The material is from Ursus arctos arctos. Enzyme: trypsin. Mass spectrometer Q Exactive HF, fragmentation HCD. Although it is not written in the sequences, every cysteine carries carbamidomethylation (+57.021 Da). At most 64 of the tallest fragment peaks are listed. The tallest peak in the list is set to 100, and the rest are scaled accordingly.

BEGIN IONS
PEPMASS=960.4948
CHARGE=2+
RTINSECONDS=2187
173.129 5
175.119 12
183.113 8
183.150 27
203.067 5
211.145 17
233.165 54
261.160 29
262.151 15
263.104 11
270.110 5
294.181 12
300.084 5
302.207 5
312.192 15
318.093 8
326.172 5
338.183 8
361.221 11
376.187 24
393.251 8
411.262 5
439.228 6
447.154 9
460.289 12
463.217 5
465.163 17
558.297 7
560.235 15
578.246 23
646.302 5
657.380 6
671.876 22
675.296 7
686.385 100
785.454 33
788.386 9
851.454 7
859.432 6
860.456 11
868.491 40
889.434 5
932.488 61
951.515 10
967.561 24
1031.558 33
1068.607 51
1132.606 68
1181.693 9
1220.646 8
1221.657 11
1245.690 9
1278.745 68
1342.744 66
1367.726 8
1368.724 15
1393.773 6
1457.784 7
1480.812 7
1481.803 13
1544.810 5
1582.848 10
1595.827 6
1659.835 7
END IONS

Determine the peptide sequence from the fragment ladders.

The precursor ion (m/z 960.4948, charge 2+) has a neutral mass of 1918.975 Da.

Start at 19.018 (water plus a proton) and follow the y series from the C-terminus:
y1 175.119: +156.101 = R
y2 262.151: +87.032 = S
y3 361.221: +99.070 = V
y4 460.289: +99.068 = V
y6 686.385: +226.096 = perhaps E + P (order unknown)
y7 785.454: +99.069 = V
y8 932.488: +147.034 = M(+15.99)
y9 1031.558: +99.070 = V
y10 1132.606: +101.048 = T
y11 1245.690: +113.084 = L/I
y12 1342.744: +97.054 = P
y14 1544.810: +202.066 = perhaps A + M, or D + S (order unknown)
y15 1659.835: +115.025 = D
From the last y ion to the whole peptide (MH+): 260.15 = perhaps F + L/I (order unknown)

b series, N-terminal end first, starting from the mass of a proton (1.007):
b2 261.160: +260.153 = perhaps F + L/I (order unknown)
b3 376.187: +115.027 = D
b4 463.217: +87.030 = S
b5 578.246: +115.029 = D
b6 675.296: +97.050 = P
b7 788.386: +113.090 = L/I
b8 889.434: +101.048 = T

These singly charged ions give only part of the sequence: {260.153}DSDPLTVM[Oxidation]V{226.096}VVSR. Leu and Ile weigh the same, so both are written L.

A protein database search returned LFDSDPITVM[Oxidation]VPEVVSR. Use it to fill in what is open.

260.153: LF, 260.152 by calculation
226.096: PE, 226.095 by calculation
Calculated mass 1918.971 Da; observed 1918.975 Da.

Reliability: 99%
Annotation: 175.119 y1; 183.150 int(PI-CO); 203.067 int(DS); 211.145 int(PI); 233.165 a2; 261.160 b2; 262.151 y2; 263.104 int(FD); 294.181 int(PIT-H2O); 300.084 int(DSD-H2O); 312.192 int(PIT); 318.093 int(DSD); 326.172 int(DPI); 361.221 y3; 376.187 b3; 411.262 int(PITV); 460.289 y4; 463.217 b4; 465.163 int(FDSD); 558.297 y10-NH3^2; 560.235 b5-H2O; 578.246 b5; 671.876 y12^2; 675.296 b6; 686.385 y6; 785.454 y7; 788.386 b7; 868.491 y8-CH4SO; 889.434 b8; 932.488 y8; 967.561 y9-CH4SO; 1031.558 y9; 1068.607 y10-CH4SO; 1132.606 y10; 1181.693 y11-CH4SO; 1245.690 y11; 1278.745 y12-CH4SO; 1342.744 y12; 1393.773 y13-CH4SO; 1480.812 y14-CH4SO; 1481.803 y14-CH4SO M+1; 1544.810 y14; 1595.827 y15-CH4SO; 1659.835 y15